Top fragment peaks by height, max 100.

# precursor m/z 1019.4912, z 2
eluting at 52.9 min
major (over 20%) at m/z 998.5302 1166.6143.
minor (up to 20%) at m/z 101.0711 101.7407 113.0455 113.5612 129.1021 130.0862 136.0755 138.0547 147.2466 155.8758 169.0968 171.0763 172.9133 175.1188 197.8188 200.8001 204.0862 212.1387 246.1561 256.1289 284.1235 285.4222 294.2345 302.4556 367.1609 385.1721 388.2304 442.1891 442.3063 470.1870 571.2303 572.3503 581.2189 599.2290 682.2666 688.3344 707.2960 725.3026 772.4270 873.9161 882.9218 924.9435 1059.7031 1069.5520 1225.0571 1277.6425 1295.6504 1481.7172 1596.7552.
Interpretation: ATTPADGEEPAPEAEALAAAR
Match confidence: high
Modifications: none | Monoisotopic mass: 2036.9651 Da | Precursor error: +1.4 ppm | Intensity explained: 67% | Backbone bonds with an ion: 12 of 20 | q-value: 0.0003 | Protein: EKC/KEOPS complex subunit TP53RK (TP53RK, Q96S44) | Measured neutral mass: 2036.968 Da
Assignments: 175.12 (y1+), 246.16 (y2+), 388.23 (y4+), 572.35 (y6+), 772.43 (y8+), 998.53 (y10+), 1069.55 (y11+), 1166.61 (y12+), 1295.65 (y13+), 1481.72 (y15+), 1596.76 (y16+), 882.92 (y18++), 1277.64 (y13-H2O+), 873.92 (y18-H2O++), 924.94 (y19-NH3++), 256.13 (b3-H2O+), 725.30 (b8-H2O+), 169.10 (int PA), 284.12 (int PAD), 385.17 (int TPAD), 470.19 (int PADGE), 599.23 (int PADGEE)

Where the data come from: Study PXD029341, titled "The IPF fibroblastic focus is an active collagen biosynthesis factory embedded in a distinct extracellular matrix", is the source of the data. Sample from Homo sapiens. Conditions of this sample: material: lung tissue, laser capture microdissected; clinical group: non-fibrotic control. Peptides were produced with trypsin as the protease. Run on Q Exactive HF, fragmented with HCD.